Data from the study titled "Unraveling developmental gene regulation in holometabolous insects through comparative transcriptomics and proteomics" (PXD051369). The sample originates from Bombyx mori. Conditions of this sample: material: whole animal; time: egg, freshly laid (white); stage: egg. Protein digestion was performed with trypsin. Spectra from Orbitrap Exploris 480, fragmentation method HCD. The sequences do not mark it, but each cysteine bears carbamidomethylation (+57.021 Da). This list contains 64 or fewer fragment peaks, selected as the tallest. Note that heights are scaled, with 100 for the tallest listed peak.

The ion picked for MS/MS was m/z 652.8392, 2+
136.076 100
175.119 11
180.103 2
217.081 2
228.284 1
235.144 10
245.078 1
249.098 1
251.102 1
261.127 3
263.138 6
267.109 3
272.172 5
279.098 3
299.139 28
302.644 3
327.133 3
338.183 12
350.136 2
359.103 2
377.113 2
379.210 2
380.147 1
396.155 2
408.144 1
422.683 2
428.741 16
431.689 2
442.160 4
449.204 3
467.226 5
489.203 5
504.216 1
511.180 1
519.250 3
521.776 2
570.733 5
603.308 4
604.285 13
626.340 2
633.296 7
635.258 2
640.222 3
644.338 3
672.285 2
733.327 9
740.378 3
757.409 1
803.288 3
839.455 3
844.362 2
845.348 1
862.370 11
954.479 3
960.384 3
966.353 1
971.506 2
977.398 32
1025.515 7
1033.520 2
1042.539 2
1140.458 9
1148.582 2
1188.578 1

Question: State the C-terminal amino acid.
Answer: The residue is arginine (R).

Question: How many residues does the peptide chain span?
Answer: 11 residues.

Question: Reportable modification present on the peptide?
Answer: No.

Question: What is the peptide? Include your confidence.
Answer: VYADVNSQRPR
Reliability: 0.99
Alternative assignments: -

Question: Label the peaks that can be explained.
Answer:
immonium Y: 136.076
y1: 175.119
a2: 235.144
b2: 263.138
y2: 272.172
internal YAD: 350.136
y6^2: 379.210
y7^2: 428.741
b4: 449.204
y9^2: 521.776
y10^2: 603.308
y5-NH3: 626.340
y6-NH3: 740.378
y6: 757.409
y7-NH3: 839.455
y8-NH3: 954.479
y8: 971.506
y9-NH3: 1025.515
b9: 1033.520
y9: 1042.539
y10-NH3: 1188.578
Probably co-isolated: YYDEEHEYR (2+), giving b2 327.133, y2 338.183, b3 442.160, y3 467.226, y4 604.285, y5 733.327, y6 862.370, b7 966.353, y7 977.398, y8 1140.458